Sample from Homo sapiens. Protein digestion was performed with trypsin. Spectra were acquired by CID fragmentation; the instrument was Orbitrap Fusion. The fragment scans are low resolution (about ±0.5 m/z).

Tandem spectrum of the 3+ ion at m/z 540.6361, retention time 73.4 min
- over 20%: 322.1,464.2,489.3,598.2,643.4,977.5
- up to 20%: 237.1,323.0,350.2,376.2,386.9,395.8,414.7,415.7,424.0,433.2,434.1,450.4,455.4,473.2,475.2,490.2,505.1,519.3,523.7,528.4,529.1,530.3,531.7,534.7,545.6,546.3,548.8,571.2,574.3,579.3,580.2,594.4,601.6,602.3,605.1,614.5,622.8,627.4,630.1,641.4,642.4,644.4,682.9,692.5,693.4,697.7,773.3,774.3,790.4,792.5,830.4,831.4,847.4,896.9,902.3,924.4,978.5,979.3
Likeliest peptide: (tmt)-GQAGVMGFP(ox)GPK(tmt)
Confidence: 0.70
Alternatives: something unlisted (0.30)
Neutral mass: 1618.886 Da
Annotated peaks: 237.1 = y2²⁺, 322.1 = y4²⁺ or b5²⁺, 376.2 = y1, 473.2 = y2, 489.3 = b8²⁺, 530.3 = y3, 534.7 = precursor-H2O³⁺, 574.3 = b10²⁺, 622.8 = b11²⁺, 642.4 = b5, 643.4 = y4, 644.4 = y4+i, 773.3 = b6, 774.3 = b6+i, 790.4 = y5, 830.4 = b7, 831.4 = b7+i, 847.4 = y6, 977.5 = b8